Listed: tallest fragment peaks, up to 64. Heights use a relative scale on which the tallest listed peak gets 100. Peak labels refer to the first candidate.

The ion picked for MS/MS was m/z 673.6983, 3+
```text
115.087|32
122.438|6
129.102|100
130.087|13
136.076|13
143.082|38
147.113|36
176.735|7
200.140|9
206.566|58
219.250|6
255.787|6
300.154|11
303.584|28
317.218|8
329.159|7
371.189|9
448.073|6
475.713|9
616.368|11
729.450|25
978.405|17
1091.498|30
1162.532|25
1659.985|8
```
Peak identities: y1-H2O at 129.102 | b2 at 143.082 | y1 at 147.113 | a2 at 115.087 | b9 at 1091.498 | y7 at 729.450 | b10 at 1162.532 | b8 at 978.405 | imm. Y at 136.076 | y1-NH3 at 130.087 | y6 at 616.368 | internal AVE at 300.154 | internal AK at 200.140 | y3 at 317.218
Peptide candidates:
1. AAEEEREYLAKLAVEAVK, 90%
Modifications: none; Elemental formula: C89H147N23O30; Share of listed intensity explained: 71%; Cleavages seen: 8 of 17; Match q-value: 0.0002; From protein: Thermosome subunit (PFDSM3638_09940, A0A5C0XS07); Protein's organism: Pyrococcus furiosus; Measured neutral mass: 2018.073 Da

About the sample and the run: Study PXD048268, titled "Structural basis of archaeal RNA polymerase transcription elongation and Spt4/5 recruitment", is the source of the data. Sample species: Pyrococcus furiosus. Experimental condition: strain: HisOnly; material: His-tag affinity eluate from cell lysate; genotype: plasmid expressing 6xHis-tag only; treatment: pulldown bait: His-tag only (control); time: 12 hours growth; medium: half-strength SME with yeast extract, peptone, pyruvate; setting: 95 °C, anaerobic. Protein digestion was performed with trypsin. Instrument of acquisition: Q Exactive HF.